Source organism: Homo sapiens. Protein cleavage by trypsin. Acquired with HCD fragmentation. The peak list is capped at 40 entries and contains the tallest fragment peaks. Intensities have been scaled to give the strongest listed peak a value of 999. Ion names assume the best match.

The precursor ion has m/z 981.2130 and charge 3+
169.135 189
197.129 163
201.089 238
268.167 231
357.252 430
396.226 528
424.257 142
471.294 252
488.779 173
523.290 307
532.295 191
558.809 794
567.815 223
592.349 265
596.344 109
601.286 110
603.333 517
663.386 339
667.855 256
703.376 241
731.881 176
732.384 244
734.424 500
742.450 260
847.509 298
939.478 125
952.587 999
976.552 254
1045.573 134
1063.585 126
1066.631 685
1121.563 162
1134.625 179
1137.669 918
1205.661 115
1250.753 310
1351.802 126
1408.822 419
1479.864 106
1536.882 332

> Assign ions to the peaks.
{"169.135": "a2", "197.129": "b2", "201.089": "internal AE", "268.167": "b3", "357.252": "y3", "396.226": "b4", "471.294": "y4", "592.349": "b6", "596.344": "internal PLGTLN", "663.386": "b7", "734.424": "b8", "742.450": "y7", "847.509": "b9", "952.587": "y9", "976.552": "b10", "1045.573": "b11-H2O", "1063.585": "b11", "1066.631": "y10", "1134.625": "b12", "1137.669": "y11", "1205.661": "b13", "1250.753": "y12", "1351.802": "y13", "1408.822": "y14", "1479.864": "y15", "1536.882": "y16"}

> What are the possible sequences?
PVAQPVAALESAAEAGAGTLANPLGTLNPLK [99%]

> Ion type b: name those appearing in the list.
b2, b3, b4, b6, b7, b8, b9, b10, b11, b12 and b13.

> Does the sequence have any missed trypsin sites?
Zero.

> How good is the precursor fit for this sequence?
Taking 981.2046 as the calculated m/z, the error equals +8.5 ppm.

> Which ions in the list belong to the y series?
y3, y4, y7, y9, y10, y11, y12, y13, y14, y15 and y16.